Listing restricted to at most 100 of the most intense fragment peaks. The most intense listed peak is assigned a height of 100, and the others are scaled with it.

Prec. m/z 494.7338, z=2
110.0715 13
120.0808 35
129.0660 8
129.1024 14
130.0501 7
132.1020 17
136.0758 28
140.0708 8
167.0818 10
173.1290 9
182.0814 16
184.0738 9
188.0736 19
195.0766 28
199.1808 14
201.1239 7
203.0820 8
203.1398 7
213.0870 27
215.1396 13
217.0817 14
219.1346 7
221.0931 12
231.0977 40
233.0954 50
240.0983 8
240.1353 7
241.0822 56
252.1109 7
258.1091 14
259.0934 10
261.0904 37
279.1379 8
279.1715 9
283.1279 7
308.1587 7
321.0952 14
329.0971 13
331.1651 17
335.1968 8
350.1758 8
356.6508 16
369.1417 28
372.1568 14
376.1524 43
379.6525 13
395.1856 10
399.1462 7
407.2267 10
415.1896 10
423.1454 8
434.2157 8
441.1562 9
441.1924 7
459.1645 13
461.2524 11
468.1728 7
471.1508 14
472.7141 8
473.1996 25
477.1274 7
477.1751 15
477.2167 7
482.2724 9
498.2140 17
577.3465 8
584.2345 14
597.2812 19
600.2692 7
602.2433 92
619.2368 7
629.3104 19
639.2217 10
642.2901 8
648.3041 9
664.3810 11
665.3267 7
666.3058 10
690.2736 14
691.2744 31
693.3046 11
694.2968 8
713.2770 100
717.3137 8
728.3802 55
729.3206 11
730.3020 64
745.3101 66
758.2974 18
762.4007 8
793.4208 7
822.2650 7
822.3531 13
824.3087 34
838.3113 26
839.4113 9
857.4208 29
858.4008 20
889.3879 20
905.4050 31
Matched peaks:
a6	730.30
y6	728.38
a2	233.10
b2	261.09
y7	857.42
y5	629.31
b6	758.30
y1	132.10
b6++	379.65
imm H	110.07
y6-CH4SO	664.38
y4	482.27
y7-H2O	839.41
b6-CH4SO	694.30
y7-CH4SO	793.42
Putative peptide: MEVM[Oxidation]NHVL
Chance of being right: 0.99
Alternative assignments: n/a
Precursor mass error: +1.3 ppm
Protein match: Villin-1 (VIL1, P09327)
Precursor neutral mass: 987.453 Da
Order taken from the database: N5-H6

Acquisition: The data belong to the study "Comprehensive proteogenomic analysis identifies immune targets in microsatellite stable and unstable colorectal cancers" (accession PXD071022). Biological source: Homo sapiens. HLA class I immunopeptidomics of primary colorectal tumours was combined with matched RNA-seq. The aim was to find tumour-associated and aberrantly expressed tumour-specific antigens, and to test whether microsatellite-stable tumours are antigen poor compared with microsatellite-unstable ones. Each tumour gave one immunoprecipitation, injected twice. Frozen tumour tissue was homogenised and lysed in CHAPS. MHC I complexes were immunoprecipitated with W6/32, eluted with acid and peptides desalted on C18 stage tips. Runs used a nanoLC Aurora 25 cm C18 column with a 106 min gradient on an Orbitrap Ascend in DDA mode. No protease was used to prepare these peptides. Spectra were acquired on Orbitrap Ascend.